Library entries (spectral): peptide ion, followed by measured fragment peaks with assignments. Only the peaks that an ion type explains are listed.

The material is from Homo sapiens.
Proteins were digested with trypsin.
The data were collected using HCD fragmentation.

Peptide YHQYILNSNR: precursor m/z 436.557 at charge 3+
1) 110.072 = 53 "imm H"
2) 136.076 = 202 "imm Y"
3) 175.120 = 260 "y1"
4) 289.164 = 39 "y2"
5) 301.132 = 193 "b2"
6) 376.195 = 261 "y3"
7) 429.188 = 254 "b3"
8) 472.231 = 41 "y4-H2O"
9) 473.214 = 193 "y4-NH3"
10) 490.239 = 1000 "y4"
11) 586.301 = 167 "y5-NH3"
12) 592.254 = 483 "b4"
13) 603.324 = 574 "y5"
14) 677.348 = 48 "a5"
15) 705.340 = 333 "b5"
Confidence in the match: very high

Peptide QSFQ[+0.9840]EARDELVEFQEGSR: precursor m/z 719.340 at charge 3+
1) 120.081 = 271 "imm F"
2) 175.119 = 124 "y1"
3) 188.103 = 66 "a2"
4) 198.087 = 118 "b2-H2O"
5) 216.098 = 74 "b2"
6) 258.108 = 53 "int QE"
7) 319.172 = 208 "y3"
8) 448.214 = 220 "y4"
9) 472.215 = 65 "int EARD"
10) 537.730 = 122 "b9-H2O++"
11) 559.245 = 71 "y5-NH3"
12) 576.273 = 255 "y5"
13) 594.269 = 77 "b10-H2O++"
14) 643.804 = 71 "b11-H2O++"
15) 713.333 = 1000 "precursor-H2O+++"
16) 723.341 = 504 "y6"
17) 768.374 = 227 "y13++"
18) 832.895 = 211 "y14++"
19) 834.373 = 95 "y7-H2O"
20) 835.364 = 59 "y7-NH3"
21) 852.383 = 613 "y7"
22) 888.412 = 71 "y15-H2O++"
23) 897.420 = 200 "y15++"
24) 951.452 = 241 "y8"
25) 970.954 = 486 "y16++"
26) 1014.472 = 209 "y17++"
27) 1064.531 = 62 "y9"
28) 1074.449 = 95 "b9-H2O"
29) 1075.433 = 238 "b9-NH3"
30) 1187.534 = 100 "b10-H2O"
31) 1188.520 = 257 "b10-NH3"
32) 1287.594 = 72 "b11-NH3"
33) 1416.630 = 61 "b12-NH3"
Confidence in the match: high